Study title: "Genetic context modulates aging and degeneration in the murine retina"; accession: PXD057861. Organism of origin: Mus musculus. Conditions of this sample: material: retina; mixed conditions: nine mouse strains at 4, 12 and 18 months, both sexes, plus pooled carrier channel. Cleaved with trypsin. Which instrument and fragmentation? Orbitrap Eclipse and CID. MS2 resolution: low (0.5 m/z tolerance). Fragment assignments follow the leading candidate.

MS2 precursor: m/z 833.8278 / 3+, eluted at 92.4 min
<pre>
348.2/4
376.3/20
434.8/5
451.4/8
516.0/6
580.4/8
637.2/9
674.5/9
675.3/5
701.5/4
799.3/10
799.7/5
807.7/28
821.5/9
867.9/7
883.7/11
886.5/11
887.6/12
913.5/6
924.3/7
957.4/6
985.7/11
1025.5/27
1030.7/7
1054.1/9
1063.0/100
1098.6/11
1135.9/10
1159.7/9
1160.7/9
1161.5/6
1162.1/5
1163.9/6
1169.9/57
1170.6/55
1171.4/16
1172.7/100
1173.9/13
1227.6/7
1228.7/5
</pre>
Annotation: 451.4 [y1], 883.7 [y2], 1030.7 [y3], 516.0 [y3++], 1159.7 [y4], 580.4 [y4++], 637.2 [y5++], 701.5 [y6++], 807.7 [y8++], 913.5 [y10++], 957.4 [y11++], 1063.0 [y13++], 376.3 [b1], 674.5 [b4], 886.5 [b6], 985.7 [b7], 1098.6 [b8], 1227.6 [b9], 1025.5 [b13++], 348.2 [a1], 675.3 [b4 iso1], 1228.7 [b9 iso1]
Best match: (+304.21)-APNSPDVLEIEFK(+304.21)K(+304.21)
Conf.: confident
Mods: a TMTpro tag on the N-terminus, a TMTpro tag on K13 and a TMTpro tag on K14; Formula: C96[13C]21H190N20[15N]6O32; Precursor error: +2.0 ppm; Share of listed intensity explained: 48%; Bonds covered: 11 of 13